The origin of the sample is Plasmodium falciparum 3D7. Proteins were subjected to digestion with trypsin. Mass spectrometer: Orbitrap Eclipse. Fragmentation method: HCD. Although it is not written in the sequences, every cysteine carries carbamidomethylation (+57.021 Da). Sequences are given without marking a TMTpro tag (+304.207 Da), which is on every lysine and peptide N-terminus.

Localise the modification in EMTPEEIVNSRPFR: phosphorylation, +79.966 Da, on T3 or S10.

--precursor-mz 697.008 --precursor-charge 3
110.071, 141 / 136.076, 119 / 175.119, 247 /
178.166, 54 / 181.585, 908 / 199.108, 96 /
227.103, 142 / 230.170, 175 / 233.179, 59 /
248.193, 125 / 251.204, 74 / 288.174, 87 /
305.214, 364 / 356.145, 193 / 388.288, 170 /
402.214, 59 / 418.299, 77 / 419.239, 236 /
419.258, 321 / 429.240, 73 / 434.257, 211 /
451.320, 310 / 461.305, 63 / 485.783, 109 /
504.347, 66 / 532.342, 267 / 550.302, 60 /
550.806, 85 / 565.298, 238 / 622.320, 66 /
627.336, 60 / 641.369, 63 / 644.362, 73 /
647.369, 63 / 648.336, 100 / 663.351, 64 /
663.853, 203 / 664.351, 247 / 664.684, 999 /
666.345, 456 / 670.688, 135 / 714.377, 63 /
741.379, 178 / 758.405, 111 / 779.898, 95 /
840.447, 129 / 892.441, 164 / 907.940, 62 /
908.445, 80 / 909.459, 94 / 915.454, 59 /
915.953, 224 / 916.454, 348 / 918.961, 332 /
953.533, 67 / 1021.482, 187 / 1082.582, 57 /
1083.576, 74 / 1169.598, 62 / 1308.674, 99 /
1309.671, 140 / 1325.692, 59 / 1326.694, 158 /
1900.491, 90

The position is S10, as in EMTPEEIVNS[Phospho]RPFR. Compatible with b3 at 666.345, b5 at 892.441 and b6 at 1021.482: S10. Not compatible: T3.

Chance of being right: 99%
Fragment annotation: 175.12 is y1, 419.24 is y3, 288.17 is y4++, 434.26 is b1, 565.30 is b2, 666.35 is b3, 892.44 is b5, 1021.48 is b6, 402.21 is y3-NH3, 644.36 is y5-H3PO4, 758.41 is y6-H3PO4, 429.24 is y7-H3PO4++, 485.78 is y8-H3PO4++, 550.30 is y9-H3PO4++, 1325.69 is y11-H3PO4, 663.35 is y11-H3PO4++, 648.34 is b3-H2O, 664.35 is p-H3PO4+++, 356.15 is PEE internal, 305.21 is tag ion